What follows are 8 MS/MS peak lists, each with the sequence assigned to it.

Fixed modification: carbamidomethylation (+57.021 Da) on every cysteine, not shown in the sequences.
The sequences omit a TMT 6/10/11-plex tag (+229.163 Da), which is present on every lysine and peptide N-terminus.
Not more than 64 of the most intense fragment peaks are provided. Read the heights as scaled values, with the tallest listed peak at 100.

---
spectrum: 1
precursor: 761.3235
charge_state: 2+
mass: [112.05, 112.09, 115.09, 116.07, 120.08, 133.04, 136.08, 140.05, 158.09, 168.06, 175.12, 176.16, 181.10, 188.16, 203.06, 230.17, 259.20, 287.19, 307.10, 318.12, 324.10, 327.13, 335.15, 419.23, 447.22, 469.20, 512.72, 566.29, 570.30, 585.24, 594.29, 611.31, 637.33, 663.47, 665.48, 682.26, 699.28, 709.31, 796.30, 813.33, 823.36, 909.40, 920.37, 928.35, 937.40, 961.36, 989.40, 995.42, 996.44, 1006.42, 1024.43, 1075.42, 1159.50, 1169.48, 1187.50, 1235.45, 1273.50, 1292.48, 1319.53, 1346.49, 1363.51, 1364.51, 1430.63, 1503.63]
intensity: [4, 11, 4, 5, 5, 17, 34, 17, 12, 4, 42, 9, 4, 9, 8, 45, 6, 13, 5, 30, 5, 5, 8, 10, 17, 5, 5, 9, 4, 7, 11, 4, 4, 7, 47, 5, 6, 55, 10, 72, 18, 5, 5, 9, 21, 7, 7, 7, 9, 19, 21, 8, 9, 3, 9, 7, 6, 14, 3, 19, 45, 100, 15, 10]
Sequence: GCFDNNSYCR (high)
Marked peaks: y6 (813.33) | b4 (709.31) | intact tag (230.17) | y1 (175.12) | Y immonium (136.08) | y2-17 (318.12) | b7 (1024.43) | b6 (937.40) | b7-18 (1006.42) | b5 (823.36) | C(cam) immonium (133.04) | b2 (447.22) | b1 (287.19) | y1-17 (158.09) | R-17 immonium (112.09) | b3 (594.29) | a2 (419.23) | y6-17 (796.30) | y7 (928.35) | a7 (996.44) | a8 (1159.50) | a3 (566.29) | b8 (1187.50) | y8 (1075.42) | y2 (335.15) | y4 (585.24) | y9 (1235.45) | y5 (699.28) | a1 (259.20) | y5-17 (682.26) | a6 (909.40) | YC internal (324.10) | b6-17 (920.37) | F immonium (120.08) | b8-18 (1169.48)

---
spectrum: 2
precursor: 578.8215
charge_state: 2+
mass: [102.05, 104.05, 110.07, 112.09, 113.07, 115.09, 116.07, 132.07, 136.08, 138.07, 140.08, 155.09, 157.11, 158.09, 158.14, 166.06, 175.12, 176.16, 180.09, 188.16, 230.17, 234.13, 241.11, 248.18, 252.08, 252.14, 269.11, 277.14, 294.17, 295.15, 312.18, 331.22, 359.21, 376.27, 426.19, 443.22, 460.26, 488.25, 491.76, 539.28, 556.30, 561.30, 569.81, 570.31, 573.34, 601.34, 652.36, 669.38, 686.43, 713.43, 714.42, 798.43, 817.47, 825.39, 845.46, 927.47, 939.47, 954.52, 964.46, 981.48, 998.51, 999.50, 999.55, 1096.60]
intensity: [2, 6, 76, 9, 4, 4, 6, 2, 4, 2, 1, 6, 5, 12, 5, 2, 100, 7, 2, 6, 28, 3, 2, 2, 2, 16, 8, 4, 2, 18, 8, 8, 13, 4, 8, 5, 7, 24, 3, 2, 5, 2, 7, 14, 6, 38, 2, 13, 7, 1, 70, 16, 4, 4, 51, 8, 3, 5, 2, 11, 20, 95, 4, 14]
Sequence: EELLMHR (high)
Marked peaks: y1 (175.12) | H immonium (110.07) | b4 (714.42) | b5 (845.46) | b3 (601.34) | intact tag (230.17) | b2 (488.25) | y2-17 (295.15) | y6 (798.43) | parent-17^2+ (570.31) | b1 (359.21) | y5 (669.38) | y1-17 (158.09) | R-17 immonium (112.09) | a1 (331.22) | y2 (312.18) | MH internal (269.11) | y3-17 (426.19) | parent-18^2+ (569.81) | a4 (686.43) | a2 (460.26) | a3 (573.34) | M immonium (104.05) | y4 (556.30) | y1-18 (157.11) | y3 (443.22) | a5 (817.47) | b6^2+ (491.76) | MH-28 internal (241.11) | y5-17 (652.36) | y4-17 (539.28) | y2-18 (294.17) | E immonium (102.05)

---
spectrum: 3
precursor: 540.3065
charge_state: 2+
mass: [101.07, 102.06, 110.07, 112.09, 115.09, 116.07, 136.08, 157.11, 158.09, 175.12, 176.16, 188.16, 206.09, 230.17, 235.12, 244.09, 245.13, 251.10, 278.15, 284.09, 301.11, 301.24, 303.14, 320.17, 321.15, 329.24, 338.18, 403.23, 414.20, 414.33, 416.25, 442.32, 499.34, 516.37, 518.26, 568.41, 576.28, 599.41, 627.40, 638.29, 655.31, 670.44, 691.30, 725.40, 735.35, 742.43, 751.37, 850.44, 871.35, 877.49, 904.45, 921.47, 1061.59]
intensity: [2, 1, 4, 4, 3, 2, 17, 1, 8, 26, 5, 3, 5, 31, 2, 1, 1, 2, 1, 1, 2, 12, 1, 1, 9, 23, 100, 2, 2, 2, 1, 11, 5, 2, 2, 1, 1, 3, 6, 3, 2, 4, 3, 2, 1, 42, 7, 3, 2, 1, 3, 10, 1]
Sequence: VIGQDYR (high)
Marked peaks: y2 (338.18) | b5 (742.43) | intact tag (230.17) | y1 (175.12) | b1 (329.24) | Y immonium (136.08) | a1 (301.24) | b2 (442.32) | y2-17 (321.15) | y1-17 (158.09) | y6 (751.37) | b4 (627.40) | b3 (499.34) | R-17 immonium (112.09) | y5 (638.29) | a4 (599.41) | Q immonium (101.07) | a2 (414.33) | b5-17 (725.40) | IGQD internal (414.20) | GQD internal (301.11) | y1-18 (157.11) | y2-18 (320.17) | QD internal (244.09)

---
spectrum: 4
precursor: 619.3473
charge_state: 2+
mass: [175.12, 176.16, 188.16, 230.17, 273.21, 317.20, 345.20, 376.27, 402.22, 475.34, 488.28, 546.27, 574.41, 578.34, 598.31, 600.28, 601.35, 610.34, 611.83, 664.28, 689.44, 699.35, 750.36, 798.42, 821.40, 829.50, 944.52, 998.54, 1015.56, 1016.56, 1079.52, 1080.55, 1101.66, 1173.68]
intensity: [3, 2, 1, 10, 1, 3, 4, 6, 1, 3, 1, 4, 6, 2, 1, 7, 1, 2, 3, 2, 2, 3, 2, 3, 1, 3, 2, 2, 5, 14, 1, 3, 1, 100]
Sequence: DGM[+15.9949]DVVK (fairly high)
Marked peaks: intact tag (230.17) | b4-64 (600.28) | y1 (376.27) | y3 (574.41) | b1 (345.20) | y6-64 (829.50) | b5-64 (699.35) | y2 (475.34) | b6-64 (798.42) | a1 (317.20) | y4 (689.44) | parent-18^2+ (610.34) | b4 (664.28) | b2 (402.22)

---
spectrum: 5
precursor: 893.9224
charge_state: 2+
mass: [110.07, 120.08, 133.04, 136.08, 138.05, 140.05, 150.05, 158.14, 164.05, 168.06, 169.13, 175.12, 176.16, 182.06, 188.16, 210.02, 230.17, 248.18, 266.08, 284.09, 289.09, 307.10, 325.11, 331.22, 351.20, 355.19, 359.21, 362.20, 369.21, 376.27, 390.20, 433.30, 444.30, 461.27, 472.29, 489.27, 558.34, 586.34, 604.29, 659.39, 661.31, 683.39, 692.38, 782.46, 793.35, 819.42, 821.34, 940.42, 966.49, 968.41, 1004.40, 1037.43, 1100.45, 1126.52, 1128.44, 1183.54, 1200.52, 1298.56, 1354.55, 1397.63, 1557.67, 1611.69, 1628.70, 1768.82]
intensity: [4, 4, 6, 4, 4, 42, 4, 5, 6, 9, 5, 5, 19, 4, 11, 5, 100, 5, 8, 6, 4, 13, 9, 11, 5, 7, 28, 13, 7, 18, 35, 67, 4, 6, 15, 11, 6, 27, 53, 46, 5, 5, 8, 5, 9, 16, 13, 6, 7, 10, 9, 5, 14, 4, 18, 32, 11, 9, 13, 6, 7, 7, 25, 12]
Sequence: CVDGCFCPEGK (high)
Marked peaks: intact tag (230.17) | y2 (433.30) | b3 (604.29) | y4 (659.39) | b1 (390.20) | y8 (1183.54) | y1 (376.27) | b7 (1128.44) | y5 (819.42) | a7 (1100.45) | a1 (362.20) | b5 (821.34) | b9 (1354.55) | b2 (489.27) | b6 (968.41) | y9 (1298.56) | a5 (793.35) | y6 (966.49) | C(cam) immonium (133.04) | a2 (461.27) | a6 (940.42) | y10 (1397.63) | b4 (661.31) | y7 (1126.52) | F immonium (120.08)

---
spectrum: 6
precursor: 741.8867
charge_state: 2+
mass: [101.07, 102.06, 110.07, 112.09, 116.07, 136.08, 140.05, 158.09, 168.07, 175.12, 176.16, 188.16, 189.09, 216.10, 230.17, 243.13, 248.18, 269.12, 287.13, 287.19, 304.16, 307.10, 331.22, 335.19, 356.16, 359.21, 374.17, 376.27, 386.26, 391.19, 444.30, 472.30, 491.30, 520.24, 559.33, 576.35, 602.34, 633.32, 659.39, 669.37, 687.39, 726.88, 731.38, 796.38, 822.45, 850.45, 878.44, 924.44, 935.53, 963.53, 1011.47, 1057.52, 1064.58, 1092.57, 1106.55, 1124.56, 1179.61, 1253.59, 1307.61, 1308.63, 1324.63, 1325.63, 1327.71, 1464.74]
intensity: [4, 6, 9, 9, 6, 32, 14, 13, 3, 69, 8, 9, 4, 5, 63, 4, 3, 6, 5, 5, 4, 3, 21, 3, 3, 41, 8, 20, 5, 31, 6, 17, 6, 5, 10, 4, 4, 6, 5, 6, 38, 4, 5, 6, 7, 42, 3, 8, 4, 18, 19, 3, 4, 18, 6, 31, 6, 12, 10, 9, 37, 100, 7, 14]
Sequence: ELSQYLESER (high)
Marked peaks: y1 (175.12) | intact tag (230.17) | b5 (850.45) | b1 (359.21) | b4 (687.39) | Y immonium (136.08) | y3 (391.19) | y9 (1124.56) | a1 (331.22) | y8 (1011.47) | b7 (1092.57) | b6 (963.53) | b2 (472.30) | y1-17 (158.09) | b3 (559.33) | R-17 immonium (112.09) | y3-17 (374.17) | y7 (924.44) | a5 (822.45) | y5 (633.32) | a2 (444.30) | b4-18 (669.37) | E immonium (102.06) | b8 (1179.61) | y6 (796.38) | y9-18 (1106.55) | y4 (520.24) | SQ internal (216.10) | y2-17 (287.13) | a4 (659.39) | y2 (304.16) | a6 (935.53) | Q immonium (101.07) | LE internal (243.13) | a7 (1064.58)

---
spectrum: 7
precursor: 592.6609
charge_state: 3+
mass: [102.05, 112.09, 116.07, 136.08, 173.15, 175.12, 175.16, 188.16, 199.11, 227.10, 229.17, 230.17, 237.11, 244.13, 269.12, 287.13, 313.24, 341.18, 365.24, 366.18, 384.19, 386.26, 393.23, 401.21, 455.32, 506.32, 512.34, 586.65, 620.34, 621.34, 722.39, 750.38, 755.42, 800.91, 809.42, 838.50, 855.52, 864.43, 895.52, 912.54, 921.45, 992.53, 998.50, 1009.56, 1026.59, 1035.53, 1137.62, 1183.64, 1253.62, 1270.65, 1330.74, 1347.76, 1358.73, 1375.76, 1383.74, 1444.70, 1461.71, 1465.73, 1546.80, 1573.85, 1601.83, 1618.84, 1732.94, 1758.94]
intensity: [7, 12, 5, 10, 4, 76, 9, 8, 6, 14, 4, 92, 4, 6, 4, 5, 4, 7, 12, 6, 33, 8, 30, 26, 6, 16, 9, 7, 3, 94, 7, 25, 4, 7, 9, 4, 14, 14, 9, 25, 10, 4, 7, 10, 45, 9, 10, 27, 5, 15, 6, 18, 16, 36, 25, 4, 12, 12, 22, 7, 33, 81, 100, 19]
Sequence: YLDENGPKPER (high)
Marked peaks: b3 (621.34) | intact tag (230.17) | y1 (175.12) | y7 (1026.59) | b8 (1375.76) | y3-17 (384.19) | b1 (393.23) | y3 (401.21) | b4 (750.38) | y6 (912.54) | y10 (1383.74) | a8 (1347.76) | b2 (506.32) | b8-17 (1358.73) | y9 (1270.65) | PE internal (227.10) | y5 (855.52) | b5 (864.43) | a1 (365.24) | R-17 immonium (112.09) | Y immonium (136.08) | b6 (921.45) | y7-17 (1009.56) | y8-18 (1137.62) | y6-17 (895.52) | GPK internal (512.34) | parent-18^3+ (586.65) | a4 (722.39) | E immonium (102.05) | PE-28 internal (199.11) | PK internal (455.32) | y9-17 (1253.62) | y2-17 (287.13) | NGP internal (269.12) | y5-17 (838.50)

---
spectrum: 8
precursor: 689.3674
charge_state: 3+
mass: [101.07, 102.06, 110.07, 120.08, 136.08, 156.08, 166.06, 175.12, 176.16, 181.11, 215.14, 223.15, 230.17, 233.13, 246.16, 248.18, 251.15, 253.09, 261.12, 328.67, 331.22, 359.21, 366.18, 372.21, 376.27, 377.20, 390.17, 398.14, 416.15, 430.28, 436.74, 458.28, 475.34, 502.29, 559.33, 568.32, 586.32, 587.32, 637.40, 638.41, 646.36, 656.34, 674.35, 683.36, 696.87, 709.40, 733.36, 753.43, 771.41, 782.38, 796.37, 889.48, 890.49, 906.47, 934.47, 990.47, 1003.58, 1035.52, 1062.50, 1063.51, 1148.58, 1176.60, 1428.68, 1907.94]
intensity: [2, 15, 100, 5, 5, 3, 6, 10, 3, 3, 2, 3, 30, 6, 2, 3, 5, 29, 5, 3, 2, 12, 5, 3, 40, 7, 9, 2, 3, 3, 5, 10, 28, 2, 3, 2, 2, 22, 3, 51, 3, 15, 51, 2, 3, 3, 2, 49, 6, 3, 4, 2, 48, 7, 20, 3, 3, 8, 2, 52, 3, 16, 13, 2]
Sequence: EVESPYEIHDYVK (high)
Marked peaks: H immonium (110.07) | b7 (1063.51) | y3 (638.41) | b4 (674.35) | y4 (753.43) | y5 (890.49) | y1 (376.27) | intact tag (230.17) | HD internal (253.09) | y2 (475.34) | b3 (587.32) | b6 (934.47) | b8 (1176.60) | b4-18 (656.34) | E immonium (102.06) | b10 (1428.68) | b1 (359.21) | b2 (458.28) | PYE internal (390.17) | a7 (1035.52) | b5 (771.41) | PY-28 internal (233.13) | IHD internal (366.18) | Y immonium (136.08) | PY internal (261.12) | y5-18^2+ (436.74) | IH internal (251.15) | b11^2+ (796.37) | HDY internal (416.15) | a4 (646.36) | a2 (430.28) | y9^2+ (696.87) | IH-28 internal (223.15) | y6 (1003.58) | a3 (559.33) | y6^2+ (502.29) | parent-18^3+ (683.36) | a1 (331.22)

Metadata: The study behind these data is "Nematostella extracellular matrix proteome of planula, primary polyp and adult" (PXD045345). Species of origin: Nematostella vectensis. Proteolytic enzyme: trypsin. Run on Q Exactive.